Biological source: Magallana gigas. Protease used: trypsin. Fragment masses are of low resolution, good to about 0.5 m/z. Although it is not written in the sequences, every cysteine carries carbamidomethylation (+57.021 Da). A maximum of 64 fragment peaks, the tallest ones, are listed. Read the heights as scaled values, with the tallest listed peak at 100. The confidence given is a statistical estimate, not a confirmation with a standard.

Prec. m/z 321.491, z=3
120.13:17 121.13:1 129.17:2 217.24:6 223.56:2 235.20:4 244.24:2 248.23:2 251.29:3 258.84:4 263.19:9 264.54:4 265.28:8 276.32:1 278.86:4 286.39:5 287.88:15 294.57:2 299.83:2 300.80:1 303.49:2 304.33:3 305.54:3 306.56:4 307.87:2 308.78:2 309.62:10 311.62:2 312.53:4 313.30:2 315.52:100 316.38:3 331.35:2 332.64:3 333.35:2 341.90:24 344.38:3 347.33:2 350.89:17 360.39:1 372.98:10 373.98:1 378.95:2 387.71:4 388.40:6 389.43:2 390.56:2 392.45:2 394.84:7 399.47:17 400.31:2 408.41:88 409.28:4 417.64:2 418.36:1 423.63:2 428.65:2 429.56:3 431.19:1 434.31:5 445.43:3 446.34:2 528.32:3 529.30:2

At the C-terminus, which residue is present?
That is lysine (K).

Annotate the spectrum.
434.31 = y4, 350.89 = y6(2+) +EH, 408.41 = y7(2+) +D, 263.19 = b2 +FD, 265.28 = b4(2+) +EH, 341.90 = y6-H2O(2+), 315.52 = precursor-H2O(3+), 120.13 = F immonium

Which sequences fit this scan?
FDEHSVTK
Certainty: 99%

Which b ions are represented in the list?
b2 and b4.